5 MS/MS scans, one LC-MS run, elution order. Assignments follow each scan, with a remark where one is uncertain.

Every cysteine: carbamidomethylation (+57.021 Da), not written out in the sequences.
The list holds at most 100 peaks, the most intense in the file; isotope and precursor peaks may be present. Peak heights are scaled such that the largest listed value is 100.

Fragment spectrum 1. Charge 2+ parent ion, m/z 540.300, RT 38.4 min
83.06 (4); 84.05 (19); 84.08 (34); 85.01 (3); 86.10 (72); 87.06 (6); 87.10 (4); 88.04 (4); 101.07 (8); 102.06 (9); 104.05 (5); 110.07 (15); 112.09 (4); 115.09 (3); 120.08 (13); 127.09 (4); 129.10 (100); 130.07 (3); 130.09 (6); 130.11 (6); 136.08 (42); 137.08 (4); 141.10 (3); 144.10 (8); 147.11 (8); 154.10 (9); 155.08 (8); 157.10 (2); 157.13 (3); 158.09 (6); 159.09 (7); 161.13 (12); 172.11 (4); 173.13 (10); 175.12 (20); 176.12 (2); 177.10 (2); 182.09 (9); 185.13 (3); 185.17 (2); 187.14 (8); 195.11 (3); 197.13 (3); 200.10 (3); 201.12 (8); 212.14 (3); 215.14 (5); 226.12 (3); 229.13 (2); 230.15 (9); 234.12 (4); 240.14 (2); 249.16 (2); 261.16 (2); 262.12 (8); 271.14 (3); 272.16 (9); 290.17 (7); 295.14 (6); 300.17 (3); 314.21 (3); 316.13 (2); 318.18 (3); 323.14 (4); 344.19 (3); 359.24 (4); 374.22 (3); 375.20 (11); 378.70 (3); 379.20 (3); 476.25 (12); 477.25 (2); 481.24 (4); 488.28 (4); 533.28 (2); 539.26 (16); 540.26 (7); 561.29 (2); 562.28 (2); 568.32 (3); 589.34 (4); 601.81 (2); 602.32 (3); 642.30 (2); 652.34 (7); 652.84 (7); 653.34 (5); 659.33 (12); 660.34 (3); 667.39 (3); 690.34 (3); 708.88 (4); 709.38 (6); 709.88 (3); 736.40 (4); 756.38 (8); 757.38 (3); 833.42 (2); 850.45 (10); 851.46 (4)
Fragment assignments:
* 84.08 = Imm-K-NH3
* 86.10 = Imm-L/I
* 87.06 = Imm-N
* 87.10 = Imm-L/I 13C
* 120.08 = Imm-F
* 129.10 = y1-H2O
* 130.09 = y1-NH3
* 130.11 = y1-H2O 13C
* 147.11 = y1
* 159.09 = Imm-W
* 212.14 = b2-H2O
* 230.15 = b2
* 272.16 = y2-H2O
* 290.17 = y2
* 344.19 = b3
* 375.20 = NFL internal
* 476.25 = y3
* 477.25 = y3 13C
* 589.34 = y4
* 736.40 = y5
* 833.42 = y6-NH3
* 850.45 = y6
* 851.46 = y6 13C
Likeliest peptide: TKNFLWE[Methyl]K - moderate, 75%; alternatively something else - very weak, 25%

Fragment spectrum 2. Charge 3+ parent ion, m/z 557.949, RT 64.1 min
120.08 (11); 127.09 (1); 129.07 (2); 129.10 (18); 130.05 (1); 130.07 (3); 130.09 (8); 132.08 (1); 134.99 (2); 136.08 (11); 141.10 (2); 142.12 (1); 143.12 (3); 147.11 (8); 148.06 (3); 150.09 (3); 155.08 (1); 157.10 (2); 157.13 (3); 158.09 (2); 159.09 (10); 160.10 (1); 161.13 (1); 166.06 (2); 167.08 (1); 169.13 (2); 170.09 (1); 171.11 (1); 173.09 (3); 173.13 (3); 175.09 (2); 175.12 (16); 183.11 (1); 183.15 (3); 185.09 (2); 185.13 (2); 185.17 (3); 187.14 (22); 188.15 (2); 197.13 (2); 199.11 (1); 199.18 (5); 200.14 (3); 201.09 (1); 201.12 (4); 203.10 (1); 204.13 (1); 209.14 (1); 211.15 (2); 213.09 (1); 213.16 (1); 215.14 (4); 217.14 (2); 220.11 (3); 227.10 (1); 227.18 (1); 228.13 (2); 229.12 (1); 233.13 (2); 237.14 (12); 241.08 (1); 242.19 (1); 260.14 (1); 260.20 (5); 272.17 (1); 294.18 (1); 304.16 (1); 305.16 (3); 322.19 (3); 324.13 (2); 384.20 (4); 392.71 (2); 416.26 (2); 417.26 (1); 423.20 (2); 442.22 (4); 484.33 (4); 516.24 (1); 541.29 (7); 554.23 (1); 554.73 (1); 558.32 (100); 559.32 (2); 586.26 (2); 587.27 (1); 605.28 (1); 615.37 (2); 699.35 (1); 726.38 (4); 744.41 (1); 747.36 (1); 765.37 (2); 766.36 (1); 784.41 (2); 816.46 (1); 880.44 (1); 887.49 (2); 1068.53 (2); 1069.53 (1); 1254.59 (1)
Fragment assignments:
* 120.08 = Imm-F
* 129.10 = y1-H2O
* 130.09 = y1-NH3
* 147.11 = y1
* 159.09 = Imm-W
* 160.10 = Imm-W 13C
* 187.14 = a2
* 188.15 = a2 13C
* 197.13 = b2-H2O
* 215.14 = b2
* 242.19 = y2-H2O
* 260.20 = y2
* 605.28 = y5
* 880.44 = y7
* 1068.53 = y9
* 1069.53 = y9 13C
Likeliest peptide: TLTTWSTFKDDDLK via the M+1 peak - strong, 90%
Theoretical neutral mass: 1669.8199 Da
Intensity explained: 25%
Bond coverage: 6 of 13
Protein's organism: Kuenenia stuttgartiensis
Order not shown by the fragments: T1-L2, T3-W5, S6-T7, F8-K9

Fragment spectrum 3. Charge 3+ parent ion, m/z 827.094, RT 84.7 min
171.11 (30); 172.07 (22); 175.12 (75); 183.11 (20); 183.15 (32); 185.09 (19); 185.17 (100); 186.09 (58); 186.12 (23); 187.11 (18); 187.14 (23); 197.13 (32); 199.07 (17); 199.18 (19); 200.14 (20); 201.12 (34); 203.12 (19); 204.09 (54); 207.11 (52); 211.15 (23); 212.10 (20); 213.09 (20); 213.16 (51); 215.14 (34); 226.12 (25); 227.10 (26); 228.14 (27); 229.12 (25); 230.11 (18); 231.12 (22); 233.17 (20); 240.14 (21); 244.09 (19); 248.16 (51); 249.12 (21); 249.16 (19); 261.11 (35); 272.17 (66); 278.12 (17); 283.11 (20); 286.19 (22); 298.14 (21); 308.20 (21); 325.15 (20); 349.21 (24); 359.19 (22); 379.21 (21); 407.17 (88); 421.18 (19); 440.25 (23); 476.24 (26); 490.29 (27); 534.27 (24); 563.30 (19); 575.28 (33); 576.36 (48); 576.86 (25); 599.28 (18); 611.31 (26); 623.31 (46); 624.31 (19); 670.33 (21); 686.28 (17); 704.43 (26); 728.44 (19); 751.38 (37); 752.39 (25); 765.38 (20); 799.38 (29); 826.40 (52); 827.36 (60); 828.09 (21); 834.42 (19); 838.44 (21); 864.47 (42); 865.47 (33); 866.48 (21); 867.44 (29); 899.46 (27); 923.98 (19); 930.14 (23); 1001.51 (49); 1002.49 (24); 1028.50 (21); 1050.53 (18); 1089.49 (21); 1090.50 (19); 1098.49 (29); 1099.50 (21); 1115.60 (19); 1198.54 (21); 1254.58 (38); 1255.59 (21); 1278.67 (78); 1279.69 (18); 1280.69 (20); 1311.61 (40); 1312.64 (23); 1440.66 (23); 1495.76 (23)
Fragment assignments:
* 248.16 = y2
* 249.16 = y2 13C
* 349.21 = y3
* 379.21 = b4
* 611.31 = y5
* 751.38 = b8
* 752.39 = b8 13C
* 838.44 = y7
* 864.47 = b9
* 865.47 = b9 13C
* 866.48 = b9 13C2
* 1001.51 = y8
* 1050.53 = y18^2+
Likeliest peptide: AGIHSDGLLKNEEIYNIFDTTK via the M+1 peak - strong, 90%
Theoretical neutral mass: 2477.2438 Da
Intensity explained: 13%
Bond coverage: 8 of 21
Protein's organism: Kuenenia stuttgartiensis
Order not shown by the fragments: A1-H4, S5-L8, K10-I14, N16-I17, F18-D19, T21-K22

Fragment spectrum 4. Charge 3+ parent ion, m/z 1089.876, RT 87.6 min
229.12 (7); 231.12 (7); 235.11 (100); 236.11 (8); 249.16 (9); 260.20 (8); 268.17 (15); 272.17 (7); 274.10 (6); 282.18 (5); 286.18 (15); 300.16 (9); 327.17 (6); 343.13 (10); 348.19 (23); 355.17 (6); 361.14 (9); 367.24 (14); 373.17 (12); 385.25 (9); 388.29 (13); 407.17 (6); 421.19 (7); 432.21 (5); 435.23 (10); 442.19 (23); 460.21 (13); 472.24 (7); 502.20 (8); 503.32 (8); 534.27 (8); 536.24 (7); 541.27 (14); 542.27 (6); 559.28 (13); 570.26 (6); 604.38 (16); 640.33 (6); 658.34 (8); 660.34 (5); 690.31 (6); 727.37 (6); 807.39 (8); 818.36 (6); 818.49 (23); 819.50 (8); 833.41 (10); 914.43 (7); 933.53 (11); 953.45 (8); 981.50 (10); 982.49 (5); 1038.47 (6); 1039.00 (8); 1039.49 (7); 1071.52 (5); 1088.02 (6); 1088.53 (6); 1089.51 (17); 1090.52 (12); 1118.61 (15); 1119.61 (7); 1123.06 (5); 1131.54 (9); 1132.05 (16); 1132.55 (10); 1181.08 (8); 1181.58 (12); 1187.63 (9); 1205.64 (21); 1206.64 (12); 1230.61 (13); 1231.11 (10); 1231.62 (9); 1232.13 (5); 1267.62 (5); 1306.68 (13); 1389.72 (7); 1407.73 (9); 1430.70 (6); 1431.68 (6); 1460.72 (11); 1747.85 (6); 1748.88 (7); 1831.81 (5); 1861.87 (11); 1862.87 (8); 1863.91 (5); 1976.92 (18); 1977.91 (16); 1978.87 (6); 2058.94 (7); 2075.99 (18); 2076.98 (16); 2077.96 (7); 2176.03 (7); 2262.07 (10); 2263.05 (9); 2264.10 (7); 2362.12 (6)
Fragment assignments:
* 235.11 = b2
* 236.11 = b2 13C
* 260.20 = y2
* 268.17 = VVS-H2O internal
* 274.10 = GDT internal
* 286.18 = VVS internal
* 348.19 = b3
* 361.14 = SGDT internal
* 373.17 = LSGD internal
* 385.25 = VVVS internal
* 388.29 = y3
* 435.23 = b4
* 503.32 = y4
* 604.38 = y5
* 690.31 = b7-H2O
* 807.39 = b8
* 818.49 = y7
* 819.50 = y7 13C
* 933.53 = y8
* 1039.00 = y19^2+
* 1039.49 = y19^2+ 13C
* 1118.61 = y10
* 1119.61 = y10 13C
* 1123.06 = y21-H2O^2+
* 1132.05 = y21^2+
* 1132.55 = y21^2+ 13C
* 1187.63 = y11-H2O
* 1205.64 = y11
* 1206.64 = y11 13C
* 1306.68 = y12
* 1389.72 = y13-H2O
* 1407.73 = y13
* 1460.72 = y28^2+
* 1747.85 = y16
* 2058.94 = y19-H2O
* 2176.03 = y20
* 2362.12 = y22
Likeliest peptide: AYLSGDTVVVSVVDDDQN[Ammonia-loss]TTSGQDTLTDKLK - very weak, 20%; alternatively AYLSGDTVVVSVVDDDQ[Ammonia-loss]NTTSGQDTLTDKLK - very weak, 15%; alternatively something else - moderate, 65%

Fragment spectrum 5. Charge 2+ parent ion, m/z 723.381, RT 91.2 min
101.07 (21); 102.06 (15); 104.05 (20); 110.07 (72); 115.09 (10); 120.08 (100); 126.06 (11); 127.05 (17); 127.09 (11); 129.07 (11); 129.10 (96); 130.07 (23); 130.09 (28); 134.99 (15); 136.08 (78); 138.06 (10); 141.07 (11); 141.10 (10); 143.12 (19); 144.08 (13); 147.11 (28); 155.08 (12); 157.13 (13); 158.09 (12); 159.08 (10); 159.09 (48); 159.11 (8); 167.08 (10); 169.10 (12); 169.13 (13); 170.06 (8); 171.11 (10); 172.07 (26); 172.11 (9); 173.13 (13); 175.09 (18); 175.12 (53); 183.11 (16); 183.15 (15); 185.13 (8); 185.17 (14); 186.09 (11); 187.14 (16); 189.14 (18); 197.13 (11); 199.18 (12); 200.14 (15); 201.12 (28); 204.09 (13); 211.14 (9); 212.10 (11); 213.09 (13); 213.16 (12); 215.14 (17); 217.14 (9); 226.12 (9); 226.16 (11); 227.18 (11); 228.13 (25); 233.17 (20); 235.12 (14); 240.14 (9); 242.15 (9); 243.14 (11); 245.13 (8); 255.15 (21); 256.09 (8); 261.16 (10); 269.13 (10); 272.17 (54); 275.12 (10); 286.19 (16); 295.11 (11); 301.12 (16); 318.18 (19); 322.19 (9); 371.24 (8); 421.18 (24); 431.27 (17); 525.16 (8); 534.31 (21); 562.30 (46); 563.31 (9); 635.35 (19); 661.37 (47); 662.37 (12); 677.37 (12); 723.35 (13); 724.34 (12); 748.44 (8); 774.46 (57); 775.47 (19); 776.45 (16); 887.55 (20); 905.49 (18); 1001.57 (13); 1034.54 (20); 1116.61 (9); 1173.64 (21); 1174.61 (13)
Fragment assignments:
* 104.05 = Imm-M
* 158.09 = y1-NH3
* 172.07 = b2
* 175.12 = y1
* 245.13 = a3
* 256.09 = b3-NH3
* 318.18 = y2
* 431.27 = y3
* 562.30 = y4
* 563.31 = y4 13C
* 661.37 = y5
* 774.46 = y6
* 887.55 = y7
* 1001.57 = y8
* 1116.61 = y9
* 1173.64 = y10
Likeliest peptide: GNTGDNLLVMLE[Methyl]R - moderate, 80%; alternatively GNTGDNLLVMLER[Methyl] - very weak, 10%
Protein's organism: Kuenenia stuttgartiensis

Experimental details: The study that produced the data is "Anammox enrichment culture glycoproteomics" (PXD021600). Species in the dataset: Candidatus Kuenenia stuttgartensis and Candidatus Brocadia sapporoensis. Sample conditions: material: enrichment culture biomass. Cleaved with trypsin. How were the spectra acquired? On Q Exactive, using HCD.